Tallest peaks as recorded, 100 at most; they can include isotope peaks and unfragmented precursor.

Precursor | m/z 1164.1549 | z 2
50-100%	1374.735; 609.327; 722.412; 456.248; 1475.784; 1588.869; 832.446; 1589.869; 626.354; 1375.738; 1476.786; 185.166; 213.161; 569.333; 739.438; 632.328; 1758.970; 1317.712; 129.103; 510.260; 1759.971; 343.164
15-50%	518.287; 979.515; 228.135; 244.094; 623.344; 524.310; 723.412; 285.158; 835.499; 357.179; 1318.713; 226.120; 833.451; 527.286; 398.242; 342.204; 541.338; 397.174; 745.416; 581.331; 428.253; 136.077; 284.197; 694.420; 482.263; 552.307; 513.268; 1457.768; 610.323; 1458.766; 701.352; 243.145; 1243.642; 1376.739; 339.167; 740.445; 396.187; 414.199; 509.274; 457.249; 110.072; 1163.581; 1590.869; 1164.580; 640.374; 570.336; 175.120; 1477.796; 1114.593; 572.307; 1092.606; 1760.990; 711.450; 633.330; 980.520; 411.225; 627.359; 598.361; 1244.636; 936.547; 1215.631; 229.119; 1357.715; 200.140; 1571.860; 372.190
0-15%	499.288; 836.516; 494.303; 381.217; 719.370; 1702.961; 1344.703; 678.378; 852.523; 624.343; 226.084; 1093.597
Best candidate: IVENLGILTGPQLFSLNKEEL (almost certain)
PTMs: none
Bond coverage: 15 of 20
From protein: Epidermal growth factor receptor kinase substrate 8-like protein 2 (EPS8L2, Q9H6S3)
Organism: Homo sapiens
Order taken from the database: I1-V2, P11-Q12, K18-L21
Peak assignments:
- 1374.735: y12
- 609.327: b6-NH3
- 722.412: b7-NH3
- 456.248: b4
- 1475.784: y13
- 1588.869: y14
- 832.446: y7
- 1589.869: y14+i
- 626.354: b6
- 1375.738: y12+i
- 1476.786: y13+i
- 185.166: a2
- 213.161: b2
- 569.333: b5
- 739.438: b7
- 632.328: y5
- 1758.970: y16
- 1317.712: y11
- 1759.971: y16+i
- 343.164: internal-VEN
- 518.287: y4
- 979.515: y8
- 228.135: internal-NL
- 244.094: internal-EN
- 723.412: b7-NH3+i
- 285.158: internal-NLG
- 835.499: b8-NH3
- 357.179: internal-ENL
- 1318.713: y11+i
- 226.120: internal-PQ
- 833.451: y7+i
- 398.242: internal-NLGI
- 342.204: b3
- 541.338: a5
- 745.416: y6
- 428.253: a4
- 284.197: internal-LGI
- 552.307: b5-NH3
- 1457.768: y13-H2O
- 1458.766: y13-H2O+i
- 243.145: internal-NK
- 1376.739: y12+2i
- 339.167: internal-ENL-H2O
- 740.445: b7+i
- 414.199: internal-ENLG
- 457.249: b4+i
- 1590.869: y14+2i
- 570.336: b5+i
- 1477.796: y13+2i
- 1092.606: y9
- 633.330: y5+i
- 980.520: y8+i
- 627.359: b6+i
- 598.361: a6
- 936.547: b9-NH3
- 229.119: internal-VE
- 1357.715: y12-NH3
- 200.140: internal-NL-CO
- 372.190: internal-NKE
- 852.523: b8
- 226.084: internal-EN-H2O

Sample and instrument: Origin (species): Homo sapiens. Method used for fragmentation: HCD.